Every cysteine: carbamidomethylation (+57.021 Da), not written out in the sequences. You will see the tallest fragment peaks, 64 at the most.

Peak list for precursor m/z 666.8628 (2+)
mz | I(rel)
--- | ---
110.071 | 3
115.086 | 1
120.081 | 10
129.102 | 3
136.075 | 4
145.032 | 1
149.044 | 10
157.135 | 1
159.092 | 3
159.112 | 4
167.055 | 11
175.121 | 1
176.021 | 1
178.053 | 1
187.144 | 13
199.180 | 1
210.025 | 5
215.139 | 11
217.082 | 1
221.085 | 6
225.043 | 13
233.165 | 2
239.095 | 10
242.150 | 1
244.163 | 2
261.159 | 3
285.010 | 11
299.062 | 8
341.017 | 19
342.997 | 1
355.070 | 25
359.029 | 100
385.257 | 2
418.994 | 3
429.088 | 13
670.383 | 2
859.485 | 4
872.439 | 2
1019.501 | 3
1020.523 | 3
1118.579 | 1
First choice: TLVFSDGLDLPR
Match probability: 0.90
Precursor mass error: +1.9 ppm | Backbone bonds with an ion: 6 of 11 | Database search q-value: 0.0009 | Residues the ladder does not order: T1-L2, S5-D6, G7-D9, L10-P11
Marked peaks: F immonium = 120.08, y1 = 175.12, a2 = 187.14, b2 = 215.14, y3 = 385.26, y6 = 670.38, y8 = 872.44, y9 = 1019.50, y10 = 1118.58

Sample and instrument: Digested with trypsin. The instrument in this experiment was Orbitrap Fusion. Fragment peaks have been charge-reduced to 1+ wherever their charge could be determined.